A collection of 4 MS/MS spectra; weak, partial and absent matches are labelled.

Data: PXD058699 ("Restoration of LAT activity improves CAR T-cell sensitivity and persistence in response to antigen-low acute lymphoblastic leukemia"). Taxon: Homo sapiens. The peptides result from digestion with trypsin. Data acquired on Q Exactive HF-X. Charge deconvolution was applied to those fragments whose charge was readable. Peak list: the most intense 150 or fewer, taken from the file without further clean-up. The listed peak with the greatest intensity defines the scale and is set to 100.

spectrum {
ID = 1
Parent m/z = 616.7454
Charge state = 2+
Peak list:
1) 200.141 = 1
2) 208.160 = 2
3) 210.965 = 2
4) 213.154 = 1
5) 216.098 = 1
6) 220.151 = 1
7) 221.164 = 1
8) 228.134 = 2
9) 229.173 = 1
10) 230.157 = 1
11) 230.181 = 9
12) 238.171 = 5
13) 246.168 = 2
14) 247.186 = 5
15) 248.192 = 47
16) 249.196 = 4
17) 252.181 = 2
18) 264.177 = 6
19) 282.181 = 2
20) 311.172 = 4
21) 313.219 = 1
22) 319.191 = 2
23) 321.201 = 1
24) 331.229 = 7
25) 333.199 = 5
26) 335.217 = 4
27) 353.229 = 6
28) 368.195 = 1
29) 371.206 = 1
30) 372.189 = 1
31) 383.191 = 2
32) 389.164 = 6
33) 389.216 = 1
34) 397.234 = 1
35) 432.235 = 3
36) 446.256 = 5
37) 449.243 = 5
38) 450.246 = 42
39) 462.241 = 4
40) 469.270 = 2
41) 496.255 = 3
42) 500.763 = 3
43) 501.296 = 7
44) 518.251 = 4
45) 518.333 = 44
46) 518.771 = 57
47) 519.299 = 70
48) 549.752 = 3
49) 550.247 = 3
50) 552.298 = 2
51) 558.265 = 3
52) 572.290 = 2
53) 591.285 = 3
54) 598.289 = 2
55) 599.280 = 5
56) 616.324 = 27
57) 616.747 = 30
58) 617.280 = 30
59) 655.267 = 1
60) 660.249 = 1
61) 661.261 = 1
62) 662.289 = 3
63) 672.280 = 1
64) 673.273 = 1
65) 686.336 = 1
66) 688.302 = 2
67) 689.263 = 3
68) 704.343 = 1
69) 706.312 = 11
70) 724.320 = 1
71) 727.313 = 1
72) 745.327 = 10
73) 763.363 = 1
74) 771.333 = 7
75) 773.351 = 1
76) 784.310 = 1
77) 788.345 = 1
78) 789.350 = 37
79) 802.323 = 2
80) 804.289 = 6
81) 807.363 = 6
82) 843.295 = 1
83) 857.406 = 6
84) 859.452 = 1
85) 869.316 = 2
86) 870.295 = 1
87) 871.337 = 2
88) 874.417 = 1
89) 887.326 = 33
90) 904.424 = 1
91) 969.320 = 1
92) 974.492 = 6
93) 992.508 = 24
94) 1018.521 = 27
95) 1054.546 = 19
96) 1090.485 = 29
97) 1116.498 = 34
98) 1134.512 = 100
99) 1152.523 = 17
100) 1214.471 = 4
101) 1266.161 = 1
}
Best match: R(+6)TS(ph)EEDT(ph)PK(+4)
Chance of being right: 95%
PTMs: a heavy SILAC label on R1, phosphorylation on S3, phosphorylation on T7 and a SILAC label on K9
Calculated monoisotopic mass: 1231.4768 Da
From protein: Inhibitor of growth protein 5 (ING5, Q8WYH8)
Explained peaks: 248.192 -> y_2, 673.273 -> y_5, 802.323 -> y_6, 969.320 -> y_7, 264.177 -> b_2, 689.263 -> b_5, 804.289 -> b_6, 230.181 -> y_2-H2O, 331.229 -> y_3-H3PO4, 446.256 -> y_4-H3PO4, 655.267 -> y_5-H2O, 704.343 -> y_6-H3PO4, 784.310 -> y_6-H2O, 871.337 -> y_7-H3PO4, 246.168 -> b_2-H2O, 333.199 -> b_3-H3PO4, 462.241 -> b_4-H3PO4, 591.285 -> b_5-H3PO4, 706.312 -> b_6-H3PO4, 887.326 -> b_7-H3PO4, 616.747 -> p(2+), 249.196 -> y_2 isotope

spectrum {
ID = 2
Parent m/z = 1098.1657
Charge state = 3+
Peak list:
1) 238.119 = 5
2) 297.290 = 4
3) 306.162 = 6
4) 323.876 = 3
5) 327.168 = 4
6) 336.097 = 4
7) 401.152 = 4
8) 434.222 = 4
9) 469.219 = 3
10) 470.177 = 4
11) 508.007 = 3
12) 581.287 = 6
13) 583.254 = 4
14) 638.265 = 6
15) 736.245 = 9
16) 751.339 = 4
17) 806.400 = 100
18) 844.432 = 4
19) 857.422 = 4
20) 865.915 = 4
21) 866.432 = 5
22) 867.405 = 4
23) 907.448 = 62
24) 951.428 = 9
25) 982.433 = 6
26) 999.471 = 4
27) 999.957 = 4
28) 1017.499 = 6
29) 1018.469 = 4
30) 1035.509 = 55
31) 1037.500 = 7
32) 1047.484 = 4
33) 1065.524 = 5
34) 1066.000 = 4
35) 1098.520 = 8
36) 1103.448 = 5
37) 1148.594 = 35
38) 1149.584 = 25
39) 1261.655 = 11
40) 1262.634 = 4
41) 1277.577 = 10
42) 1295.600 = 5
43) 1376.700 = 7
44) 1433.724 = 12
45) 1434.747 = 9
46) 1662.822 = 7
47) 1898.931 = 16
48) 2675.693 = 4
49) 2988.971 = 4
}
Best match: VASSSSGNNFLSGSPAS(ph)PMGDILQTPQFQMR as its M+1 isotope
Chance of being right: 90%
PTMs: phosphorylation on S17
Calculated monoisotopic mass: 3290.4737 Da
From protein: Nuclear mitotic apparatus protein 1 (NUMA1, Q14980)
Explained peaks: 306.162 -> y_2, 434.222 -> y_3, 581.287 -> y_4, 806.400 -> y_6, 907.448 -> y_7, 1035.509 -> y_8, 1148.594 -> y_9, 1261.655 -> y_10, 1376.700 -> y_11, 1433.724 -> y_12, 951.428 -> b_10, 1295.600 -> b_14, 1017.499 -> y_8-H2O, 1018.469 -> y_8-NH3, 865.915 -> y_15-H3PO4(2+), 1898.931 -> y_17-H3PO4, 1065.524 -> y_20-H3PO4(2+), 327.168 -> b_4-H2O, 1047.484 -> b_11-NH3, 1277.577 -> b_14-H2O, 336.097 -> internal PAS(ph), 401.152 -> internal PMGD

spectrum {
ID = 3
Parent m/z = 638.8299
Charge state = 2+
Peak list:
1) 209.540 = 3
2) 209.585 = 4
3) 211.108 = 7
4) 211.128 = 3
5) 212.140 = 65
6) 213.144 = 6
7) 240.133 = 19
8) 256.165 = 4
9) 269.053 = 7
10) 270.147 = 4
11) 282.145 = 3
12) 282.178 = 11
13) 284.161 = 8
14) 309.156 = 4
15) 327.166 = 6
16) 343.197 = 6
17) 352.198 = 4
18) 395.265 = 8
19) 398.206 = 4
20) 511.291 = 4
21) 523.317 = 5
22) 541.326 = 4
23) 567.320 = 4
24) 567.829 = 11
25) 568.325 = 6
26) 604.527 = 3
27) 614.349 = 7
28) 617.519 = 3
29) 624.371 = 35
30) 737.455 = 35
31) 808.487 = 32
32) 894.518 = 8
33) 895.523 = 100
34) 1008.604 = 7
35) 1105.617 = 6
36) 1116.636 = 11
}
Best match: TS(ph)LSALTQLMK(+4)
Chance of being right: 60%
Competing matches: T(ph)SLSALTQLMK(+4) (35%)
The peaks do not settle the modification site.
From protein: Syntaxin-binding protein 3 (STXBP3, O00186)
Explained peaks (best match): 282.178 -> y_2, 395.265 -> y_3, 523.317 -> y_4, 624.371 -> y_5, 737.455 -> y_6, 808.487 -> y_7, 895.523 -> y_8, 1008.604 -> y_9, 269.053 -> b_2, 284.161 -> b_3-H3PO4, 343.197 -> internal LTQ

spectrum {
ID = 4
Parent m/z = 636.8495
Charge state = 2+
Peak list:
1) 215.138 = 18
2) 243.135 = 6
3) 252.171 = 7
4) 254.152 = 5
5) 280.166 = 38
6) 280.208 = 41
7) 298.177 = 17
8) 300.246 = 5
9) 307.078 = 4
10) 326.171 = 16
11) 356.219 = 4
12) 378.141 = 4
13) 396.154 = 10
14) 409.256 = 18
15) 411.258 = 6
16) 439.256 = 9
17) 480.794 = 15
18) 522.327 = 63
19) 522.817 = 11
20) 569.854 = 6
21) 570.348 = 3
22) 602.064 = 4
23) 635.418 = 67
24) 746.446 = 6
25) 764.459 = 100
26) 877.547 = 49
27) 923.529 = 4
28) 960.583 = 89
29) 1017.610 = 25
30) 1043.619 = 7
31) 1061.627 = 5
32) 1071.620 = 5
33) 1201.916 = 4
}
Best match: LTT(ph)LELLEVR(+6)
Chance of being right: 99%
PTMs: phosphorylation on T3 and a heavy SILAC label on R10
Calculated monoisotopic mass: 1271.6833 Da
From protein: Spectrin beta chain, non-erythrocytic 1 (SPTBN1, Q01082)
Explained peaks: 280.208 -> y_2, 409.256 -> y_3, 522.327 -> y_4, 764.459 -> y_6, 877.547 -> y_7, 215.138 -> b_2, 396.154 -> b_3, 746.446 -> y_6-H2O, 960.583 -> y_8-H3PO4, 480.794 -> y_8-H3PO4(2+), 1061.627 -> y_9-H3PO4, 298.177 -> b_3-H3PO4, 378.141 -> b_3-H2O, 411.258 -> b_4-H3PO4, 243.135 -> internal LE, 356.219 -> internal LEL